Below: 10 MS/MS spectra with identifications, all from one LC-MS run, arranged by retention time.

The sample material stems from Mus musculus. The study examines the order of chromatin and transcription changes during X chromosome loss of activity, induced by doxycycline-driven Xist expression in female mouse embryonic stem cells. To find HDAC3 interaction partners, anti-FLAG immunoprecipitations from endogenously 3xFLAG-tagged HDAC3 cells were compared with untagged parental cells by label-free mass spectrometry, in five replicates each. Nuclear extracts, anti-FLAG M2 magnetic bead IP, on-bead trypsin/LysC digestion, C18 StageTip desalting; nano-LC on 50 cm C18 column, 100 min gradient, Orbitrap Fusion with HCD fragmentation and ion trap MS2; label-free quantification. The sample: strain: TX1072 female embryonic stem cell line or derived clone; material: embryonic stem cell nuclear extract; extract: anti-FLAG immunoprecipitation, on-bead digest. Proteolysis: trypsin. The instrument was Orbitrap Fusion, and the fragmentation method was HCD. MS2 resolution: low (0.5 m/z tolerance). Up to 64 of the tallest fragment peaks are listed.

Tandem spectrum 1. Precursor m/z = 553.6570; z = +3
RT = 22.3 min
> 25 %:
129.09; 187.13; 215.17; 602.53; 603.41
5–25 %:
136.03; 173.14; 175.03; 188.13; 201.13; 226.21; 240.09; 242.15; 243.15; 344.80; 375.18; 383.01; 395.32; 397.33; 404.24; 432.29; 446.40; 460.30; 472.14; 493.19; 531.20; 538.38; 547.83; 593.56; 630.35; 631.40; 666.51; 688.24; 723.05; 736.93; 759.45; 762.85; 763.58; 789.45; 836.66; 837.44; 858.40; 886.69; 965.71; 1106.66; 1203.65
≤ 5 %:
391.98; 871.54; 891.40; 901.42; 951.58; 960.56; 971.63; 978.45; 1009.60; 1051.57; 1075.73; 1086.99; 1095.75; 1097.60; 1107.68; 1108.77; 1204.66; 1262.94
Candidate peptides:
1. TLLKPPGYTGNLTRK, secure, 99%
Bond coverage: 9 of 14
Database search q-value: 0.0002
Species: Mus musculus
Stretches of unproven order: T1-L2, G7-Y8, N11-L12, T13-K15
Fragment matches:
* 602.53 = y11++
* 187.13 = a2+
* 129.09 = y1-H2O+
* 215.17 = b2+
* 688.24 = y6+
* 136.03 = Y immonium
* 723.05 = y13++
* 631.40 = y5+
* 666.51 = y12++
* 593.56 = y11-H2O++
* 547.83 = prec-H2O+++
* 395.32 = y7++
* 1203.65 = y11+
* 789.45 = y7+
* 404.24 = y3+
* 344.80 = y6++
* 1106.66 = y10+
* 971.63 = b9+
* 1204.66 = y11+ M+1
* 1107.68 = y10+ M+1
* 1009.60 = y9+

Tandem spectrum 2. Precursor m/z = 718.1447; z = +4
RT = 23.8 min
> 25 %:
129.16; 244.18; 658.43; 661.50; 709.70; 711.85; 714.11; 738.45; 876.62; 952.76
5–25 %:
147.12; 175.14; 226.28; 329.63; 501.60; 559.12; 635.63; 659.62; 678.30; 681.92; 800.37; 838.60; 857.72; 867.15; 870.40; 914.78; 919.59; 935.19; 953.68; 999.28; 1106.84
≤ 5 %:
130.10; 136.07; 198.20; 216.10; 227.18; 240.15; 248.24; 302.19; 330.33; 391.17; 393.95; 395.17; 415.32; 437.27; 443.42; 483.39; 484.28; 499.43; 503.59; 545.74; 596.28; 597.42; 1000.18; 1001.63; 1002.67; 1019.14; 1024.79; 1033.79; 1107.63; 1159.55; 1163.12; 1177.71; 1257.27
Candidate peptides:
1. IDNRPLEKPYIREEDKSKPGFLPK, secure, 99%
Bond coverage: 13 of 23
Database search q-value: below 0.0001
Species: Mus musculus
Stretches of unproven order: D2-R4, P9-E14, P19-L22
Fragment matches:
* 876.62 = b22+++
* 714.11 = prec-H2O++++
* 738.45 = b18+++
* 952.76 = y16++
* 244.18 = y2+
* 658.43 = y6+
* 709.70 = b6+
* 129.16 = y1-H2O+
* 935.19 = b15++
* 838.60 = b7+
* 635.63 = y16+++
* 678.30 = y17+++
* 501.60 = y9++
* 919.59 = y23+++
* 999.28 = b16++
* 226.28 = y2-H2O+
* 1106.84 = b18++
* 147.12 = y1+
* 559.12 = y10++
* 1033.79 = b17-H2O++
* 596.28 = b5+
* 499.43 = b4+
* 1001.63 = y9+
* 136.07 = Y immonium
* 393.95 = y7++

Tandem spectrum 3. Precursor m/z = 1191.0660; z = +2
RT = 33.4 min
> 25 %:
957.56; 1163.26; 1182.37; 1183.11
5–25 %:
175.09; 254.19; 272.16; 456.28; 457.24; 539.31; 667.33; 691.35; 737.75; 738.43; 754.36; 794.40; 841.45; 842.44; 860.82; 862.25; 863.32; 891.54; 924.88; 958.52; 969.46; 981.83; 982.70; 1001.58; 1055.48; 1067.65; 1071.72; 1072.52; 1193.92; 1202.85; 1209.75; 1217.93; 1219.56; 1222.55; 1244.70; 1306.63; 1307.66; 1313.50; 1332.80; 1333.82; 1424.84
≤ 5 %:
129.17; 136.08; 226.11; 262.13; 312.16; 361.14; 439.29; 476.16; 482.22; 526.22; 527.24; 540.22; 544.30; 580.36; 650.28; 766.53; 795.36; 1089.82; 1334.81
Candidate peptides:
1. RPSDENSITPSEVQQWTNHR, probable, 90%
Bond coverage: 9 of 19
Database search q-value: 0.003
Species: Mus musculus
Stretches of unproven order: R1-P2, S3-D4, E5-T9, P10-E12, Q15-W16, T17-N18
Fragment matches:
* 1182.37 = prec-H2O++
* 841.45 = y6+
* 982.70 = b9-H2O+
* 969.46 = y7+
* 175.09 = y1+
* 456.28 = b4+
* 1055.48 = y18-H2O++
* 842.44 = y6+ M+1
* 254.19 = b2+
* 1313.50 = b12+
* 691.35 = y11++
* 129.17 = a1+
* 312.16 = y2+
* 226.11 = a2+
* 527.24 = y4+
* 439.29 = b4-NH3+

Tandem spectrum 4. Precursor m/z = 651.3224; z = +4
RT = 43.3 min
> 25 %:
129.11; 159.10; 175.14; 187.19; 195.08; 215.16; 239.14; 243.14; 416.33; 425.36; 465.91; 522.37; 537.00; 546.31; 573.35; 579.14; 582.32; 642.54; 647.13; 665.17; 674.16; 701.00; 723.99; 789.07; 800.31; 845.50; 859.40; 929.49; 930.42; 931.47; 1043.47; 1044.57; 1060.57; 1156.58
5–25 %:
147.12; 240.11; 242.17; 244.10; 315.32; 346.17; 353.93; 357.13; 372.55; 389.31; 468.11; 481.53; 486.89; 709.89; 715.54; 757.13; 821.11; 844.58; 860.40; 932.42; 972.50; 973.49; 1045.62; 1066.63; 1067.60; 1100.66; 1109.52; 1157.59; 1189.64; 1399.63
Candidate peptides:
1. HTPSSSHDIQLSGVLIADDHCTIR, secure, 99%
Bond coverage: 13 of 23
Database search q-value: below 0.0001
Species: Mus musculus
Stretches of unproven order: H1-T2, P3-D8, S12-G13, H20-C21, T22-I23
Fragment matches:
* 647.13 = prec-H2O++++
* 930.42 = y8+
* 1043.47 = y9+
* 239.14 = b2+
* 789.07 = y22+++
* 425.36 = b8++
* 859.40 = y7+
* 931.47 = y8+ M+1
* 522.37 = y9++
* 674.16 = b13++
* 175.14 = y1+
* 1156.58 = y10+
* 465.91 = y8++
* 1044.57 = y9+ M+1
* 582.32 = b17+++
* 723.99 = b14++
* 757.13 = y14++
* 821.11 = y15++
* 860.40 = y7+ M+1
* 1157.59 = y10+ M+1
* 315.32 = y5++
* 389.31 = y3+
* 1399.63 = y13+

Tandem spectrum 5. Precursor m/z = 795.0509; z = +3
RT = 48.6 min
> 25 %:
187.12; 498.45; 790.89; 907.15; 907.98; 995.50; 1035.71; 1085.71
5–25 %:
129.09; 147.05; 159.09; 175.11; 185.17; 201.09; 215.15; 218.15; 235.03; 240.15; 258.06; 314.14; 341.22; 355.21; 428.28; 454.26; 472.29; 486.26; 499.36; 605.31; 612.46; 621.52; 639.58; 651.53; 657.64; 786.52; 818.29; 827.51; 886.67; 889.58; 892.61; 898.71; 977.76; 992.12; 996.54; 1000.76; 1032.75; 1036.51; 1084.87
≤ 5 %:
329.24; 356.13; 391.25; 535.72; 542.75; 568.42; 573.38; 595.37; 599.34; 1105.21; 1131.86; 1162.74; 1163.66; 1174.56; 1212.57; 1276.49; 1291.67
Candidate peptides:
1. TLVSAVPEESEMDPHVRDCIR, secure, 99%
Bond coverage: 9 of 20
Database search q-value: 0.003
Species: Mus musculus
Stretches of unproven order: T1-L2, P7-E11, M12-D13, P14-D18, C19-I20
Fragment matches:
* 907.15 = y15++
* 1035.71 = y18++
* 498.45 = b10-H2O++ or y8++
* 187.12 = a2+
* 995.50 = y8+
* 215.15 = b2+
* 201.09 = b4++
* 1084.87 = y19++
* 992.12 = y17++
* 898.71 = y7+ or y15-NH3++
* 454.26 = b5-H2O+
* 472.29 = b5+
* 314.14 = b3+
* 175.11 = y1+
* 612.46 = y10-H2O++
* 621.52 = y10++
* 391.25 = y3+
* 1105.21 = b20++

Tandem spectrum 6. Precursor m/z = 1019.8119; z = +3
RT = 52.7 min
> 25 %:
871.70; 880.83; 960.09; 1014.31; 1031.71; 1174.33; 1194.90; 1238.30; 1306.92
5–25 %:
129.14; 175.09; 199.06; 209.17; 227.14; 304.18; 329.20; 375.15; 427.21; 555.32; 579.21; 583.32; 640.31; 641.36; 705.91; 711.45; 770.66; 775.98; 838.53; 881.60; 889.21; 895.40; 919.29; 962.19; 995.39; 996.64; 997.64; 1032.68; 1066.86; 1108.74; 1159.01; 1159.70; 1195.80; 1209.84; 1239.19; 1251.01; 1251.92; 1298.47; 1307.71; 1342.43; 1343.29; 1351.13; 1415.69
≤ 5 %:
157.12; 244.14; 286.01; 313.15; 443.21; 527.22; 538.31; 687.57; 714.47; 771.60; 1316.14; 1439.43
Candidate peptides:
1. SSEAAHGATLPTRGPELSAQEQMEGMLCR, probable, 90%
Bond coverage: 9 of 28
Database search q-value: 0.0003
Species: Mus musculus
Stretches of unproven order: S1-E3, T9-L10, P11-L17, S18-E24, G25-R29
Fragment matches:
* 1238.30 = y23++
* 871.70 = y24+++
* 1306.92 = y24++
* 880.83 = y16-H2O++
* 1174.33 = y21++
* 1066.86 = y19++
* 1209.84 = y22++
* 583.32 = b6+
* 1342.43 = y25++
* 555.32 = a6+
* 962.19 = y27+++ or b28+++
* 640.31 = b7+
* 895.40 = y25+++
* 175.09 = y1+ or b2+
* 711.45 = b8+
* 838.53 = b17++
* 641.36 = b7+ M+1
* 375.15 = b4+
* 579.21 = y5+
* 1415.69 = b15-H2O+
* 304.18 = b3+
* 286.01 = b3-H2O+

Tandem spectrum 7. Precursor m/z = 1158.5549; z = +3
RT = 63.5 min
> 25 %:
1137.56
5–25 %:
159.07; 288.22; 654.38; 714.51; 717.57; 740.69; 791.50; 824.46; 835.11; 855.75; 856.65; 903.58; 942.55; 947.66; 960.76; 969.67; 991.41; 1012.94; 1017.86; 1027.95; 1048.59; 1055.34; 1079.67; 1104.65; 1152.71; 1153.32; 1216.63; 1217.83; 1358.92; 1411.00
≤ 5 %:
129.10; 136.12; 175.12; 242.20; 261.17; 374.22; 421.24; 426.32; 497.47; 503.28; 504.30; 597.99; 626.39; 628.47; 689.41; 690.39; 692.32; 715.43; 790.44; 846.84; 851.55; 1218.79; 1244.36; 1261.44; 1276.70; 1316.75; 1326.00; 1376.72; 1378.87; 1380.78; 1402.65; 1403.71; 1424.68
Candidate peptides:
1. VRAAM(+15.99)FPETLDEGMQIPSTQFDAAHPTNVQR, probable, 85%
Bond coverage: 8 of 30
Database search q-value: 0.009
Species: Mus musculus
Stretches of unproven order: V1-F6, P7-E12, G13-I16, P17-Q20, F21-A23, P26-Q30
Fragment matches:
* 1152.71 = prec-H2O+++
* 835.11 = y15++
* 991.41 = a9+
* 1104.65 = a10+
* 714.51 = y6+
* 903.58 = b16++
* 1276.70 = b23++
* 175.12 = y1+
* 851.55 = y7+
* 426.32 = y7++
* 715.43 = y6+ M+1
* 1380.78 = b25++
* 1376.72 = b12+
* 692.32 = b6+
* 628.47 = y11++

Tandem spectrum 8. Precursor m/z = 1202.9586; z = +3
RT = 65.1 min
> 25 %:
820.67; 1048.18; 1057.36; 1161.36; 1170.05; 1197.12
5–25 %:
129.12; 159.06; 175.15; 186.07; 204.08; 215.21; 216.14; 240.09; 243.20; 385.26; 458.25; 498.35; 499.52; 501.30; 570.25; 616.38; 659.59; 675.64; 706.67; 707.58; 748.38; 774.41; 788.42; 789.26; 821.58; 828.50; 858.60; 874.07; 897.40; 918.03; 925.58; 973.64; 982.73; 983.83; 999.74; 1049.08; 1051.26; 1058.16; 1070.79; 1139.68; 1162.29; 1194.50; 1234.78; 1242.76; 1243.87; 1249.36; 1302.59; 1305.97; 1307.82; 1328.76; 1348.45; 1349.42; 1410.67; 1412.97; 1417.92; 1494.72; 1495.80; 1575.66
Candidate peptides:
1. ELSKPEKVSIPERYVELDPEEPPSLEELQAR, probable, 90%
Bond coverage: 10 of 30
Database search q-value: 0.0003
Stretches of unproven order: E1-L2, S3-K4, P5-V8, S9-L17, P19-E20, P22-S24, L25-E26, E27-A30
Fragment matches:
* 1057.36 = b18++ or y18++
* 1197.12 = prec-H2O+++
* 1170.05 = b20++
* 1161.36 = b20-H2O++
* 1048.18 = b18-H2O++
* 1139.68 = y10+
* 1234.78 = b21++
* 1494.72 = y13+
* 999.74 = b17++
* 570.25 = y10++
* 175.15 = y1+
* 1348.45 = y23++
* 1495.80 = y13+ M+1
* 1575.66 = y27++
* 858.60 = y7+
* 243.20 = b2+
* 215.21 = a2+
* 458.25 = b4+
* 616.38 = y5+

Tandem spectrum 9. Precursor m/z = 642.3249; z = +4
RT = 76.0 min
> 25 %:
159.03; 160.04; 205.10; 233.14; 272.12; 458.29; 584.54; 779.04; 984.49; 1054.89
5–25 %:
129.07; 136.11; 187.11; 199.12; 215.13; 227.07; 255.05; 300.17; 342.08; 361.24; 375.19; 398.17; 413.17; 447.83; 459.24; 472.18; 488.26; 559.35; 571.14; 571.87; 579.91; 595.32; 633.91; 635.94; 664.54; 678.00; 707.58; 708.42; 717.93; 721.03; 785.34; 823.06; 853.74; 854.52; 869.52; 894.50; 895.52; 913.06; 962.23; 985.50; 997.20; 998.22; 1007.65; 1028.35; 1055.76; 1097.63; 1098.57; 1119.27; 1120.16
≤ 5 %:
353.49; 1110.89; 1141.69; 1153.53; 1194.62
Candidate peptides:
1. MTPEDASEDRQLWIWLHPTLK, secure, 99%
Bond coverage: 11 of 20
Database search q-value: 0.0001
Species: Mus musculus
Stretches of unproven order: M1-T2, E4-D5, A6-E8, D9-R10, Q11-W13, T19-K21
Fragment matches:
* 779.04 = y19+++
* 159.03 = W immonium
* 458.29 = y4+
* 1054.89 = y17++ or b17++
* 205.10 = a2+
* 233.14 = b2+
* 1119.27 = y18++
* 894.50 = y7+
* 708.42 = y6+
* 595.32 = y5+
* 717.93 = y11++
* 997.20 = y16++
* 129.07 = y1-H2O+
* 215.13 = b2-H2O+
* 853.74 = y13++
* 895.52 = y7+ M+1
* 1007.65 = y8+
* 447.83 = y7++
* 361.24 = y3+

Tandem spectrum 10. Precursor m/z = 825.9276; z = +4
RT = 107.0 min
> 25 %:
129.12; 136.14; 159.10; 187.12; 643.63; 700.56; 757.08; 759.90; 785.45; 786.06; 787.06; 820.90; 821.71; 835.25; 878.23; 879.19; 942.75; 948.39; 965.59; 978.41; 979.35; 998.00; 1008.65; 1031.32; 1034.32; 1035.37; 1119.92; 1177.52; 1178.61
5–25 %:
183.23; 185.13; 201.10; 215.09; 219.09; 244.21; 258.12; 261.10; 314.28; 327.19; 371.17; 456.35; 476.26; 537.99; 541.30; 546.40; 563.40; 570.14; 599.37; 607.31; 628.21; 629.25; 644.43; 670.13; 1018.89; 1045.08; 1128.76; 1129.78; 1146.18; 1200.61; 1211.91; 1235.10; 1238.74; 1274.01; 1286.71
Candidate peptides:
1. AFADAMEVIPSTLAENAGLNPISTVTELRNR, secure, 99%
Bond coverage: 12 of 30
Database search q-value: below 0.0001
Species: Mus musculus
Stretches of unproven order: A1-F2, A3-A5, E7-V8, S11-L13, A14-E15, A17-G18, P21-R31
Fragment matches:
* 878.23 = y16++
* 978.41 = y18++
* 942.75 = y17++ or y26+++
* 785.45 = y22+++ or y14++
* 1177.52 = y22++
* 948.39 = b9+
* 820.90 = y15++
* 757.08 = y13++
* 835.25 = b8+
* 643.63 = y11++
* 1008.65 = b20++
* 700.56 = y12++
* 1128.76 = y21++
* 201.10 = b2-H2O+
* 219.09 = b2+
* 541.30 = y4-NH3+
* 607.31 = b6+
* 476.26 = b5+